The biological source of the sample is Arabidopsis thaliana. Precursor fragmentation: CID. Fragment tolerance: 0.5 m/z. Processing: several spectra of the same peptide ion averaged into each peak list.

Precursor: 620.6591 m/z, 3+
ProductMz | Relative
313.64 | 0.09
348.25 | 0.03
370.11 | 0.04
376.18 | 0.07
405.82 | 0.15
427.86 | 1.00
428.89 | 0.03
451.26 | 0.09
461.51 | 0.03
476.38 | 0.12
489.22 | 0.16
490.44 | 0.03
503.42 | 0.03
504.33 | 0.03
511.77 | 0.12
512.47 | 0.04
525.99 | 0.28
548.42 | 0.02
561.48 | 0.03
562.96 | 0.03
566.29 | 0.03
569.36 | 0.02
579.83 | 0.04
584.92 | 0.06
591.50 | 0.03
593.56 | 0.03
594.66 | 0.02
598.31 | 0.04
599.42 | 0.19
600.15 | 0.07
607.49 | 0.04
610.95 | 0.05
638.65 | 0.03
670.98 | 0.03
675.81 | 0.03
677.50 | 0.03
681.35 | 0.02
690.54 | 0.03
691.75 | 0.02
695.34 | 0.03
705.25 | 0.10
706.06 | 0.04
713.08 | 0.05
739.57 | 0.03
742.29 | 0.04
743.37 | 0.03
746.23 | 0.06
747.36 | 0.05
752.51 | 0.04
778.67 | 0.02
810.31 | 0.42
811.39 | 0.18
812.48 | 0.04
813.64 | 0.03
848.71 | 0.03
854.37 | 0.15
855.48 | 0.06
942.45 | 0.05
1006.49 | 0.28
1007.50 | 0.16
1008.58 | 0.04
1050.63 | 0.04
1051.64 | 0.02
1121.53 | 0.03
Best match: (itraq8)-AIHLDPVPFDM(ox)ER
Reliability: almost certain, 99%
Not ruled out: none
Calculated mass: 1858.9554 Da | Source protein: Long chain acyl-CoA synthetase 4 (LACS4, Q9T0A0) | Position in protein: 617-629
Annotated peaks:
451.26	y3
566.29	y4
810.31	y6
405.82	y6++
1006.49	y8
1121.53	y9
376.18	b1
489.22	b2
313.64	b3++
739.57	b4
854.37	b5
427.86	b5++
476.38	b6++
1050.63	b7
525.99	b7++
705.25	b10++
598.31	a3
811.39	y6 M+1
855.48	b5 M+1
1007.50	y8 M+1
1051.64	b7 M+1